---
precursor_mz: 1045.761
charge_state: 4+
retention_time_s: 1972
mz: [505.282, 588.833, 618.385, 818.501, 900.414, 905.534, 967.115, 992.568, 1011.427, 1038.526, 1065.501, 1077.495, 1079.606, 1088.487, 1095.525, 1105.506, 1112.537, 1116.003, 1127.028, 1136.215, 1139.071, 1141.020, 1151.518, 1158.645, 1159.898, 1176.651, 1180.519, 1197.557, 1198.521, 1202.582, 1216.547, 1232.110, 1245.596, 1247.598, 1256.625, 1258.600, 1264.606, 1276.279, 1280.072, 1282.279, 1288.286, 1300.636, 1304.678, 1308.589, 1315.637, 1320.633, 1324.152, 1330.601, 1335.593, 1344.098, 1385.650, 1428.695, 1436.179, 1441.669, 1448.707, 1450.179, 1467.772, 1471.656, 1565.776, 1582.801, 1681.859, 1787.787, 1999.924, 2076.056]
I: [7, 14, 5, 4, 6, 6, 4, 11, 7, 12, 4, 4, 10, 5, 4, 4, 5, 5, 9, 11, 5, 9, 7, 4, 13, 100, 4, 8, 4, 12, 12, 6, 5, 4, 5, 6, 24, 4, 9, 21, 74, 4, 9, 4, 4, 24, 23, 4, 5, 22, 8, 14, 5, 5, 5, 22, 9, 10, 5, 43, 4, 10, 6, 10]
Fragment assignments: no assignments
Likeliest peptide: no confident match
Observed mass: 4179.015 Da

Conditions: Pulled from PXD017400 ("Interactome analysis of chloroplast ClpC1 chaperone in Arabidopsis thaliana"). The material is from Arabidopsis thaliana. Conditions of this sample: material: rosette leaf, StrepTactin affinity eluate. Digestion protease: trypsin. Mass spectrometer used: Q Exactive.